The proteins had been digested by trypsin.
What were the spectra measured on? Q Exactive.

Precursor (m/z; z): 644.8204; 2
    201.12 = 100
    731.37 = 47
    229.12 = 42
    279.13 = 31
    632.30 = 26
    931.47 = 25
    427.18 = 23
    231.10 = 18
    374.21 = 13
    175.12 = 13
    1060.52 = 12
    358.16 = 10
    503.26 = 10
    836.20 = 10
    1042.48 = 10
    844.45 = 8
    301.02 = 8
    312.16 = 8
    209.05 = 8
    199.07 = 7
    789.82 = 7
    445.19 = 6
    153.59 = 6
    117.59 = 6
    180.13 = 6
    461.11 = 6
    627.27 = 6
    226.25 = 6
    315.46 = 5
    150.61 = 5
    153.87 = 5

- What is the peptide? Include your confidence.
  DIESIVEEAQR [0.99]

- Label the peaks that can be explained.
  201.12 [a2], 731.37 [y6], 229.12 [b2], 632.30 [y5], 931.47 [y8], 427.18 [b4-H2O], 374.21 [y3], 175.12 [y1], 1060.52 [y9], 358.16 [b3], 503.26 [y4], 844.45 [y7], 445.19 [b4]

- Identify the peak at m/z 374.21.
  The ion y3 gives the peak at m/z 374.21; it corresponds to the last 3 residues (AQR), charge 1+.

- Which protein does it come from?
  Cation efflux system protein CzcA (czcA, A0A0K2GDU9), residues 832 to 842.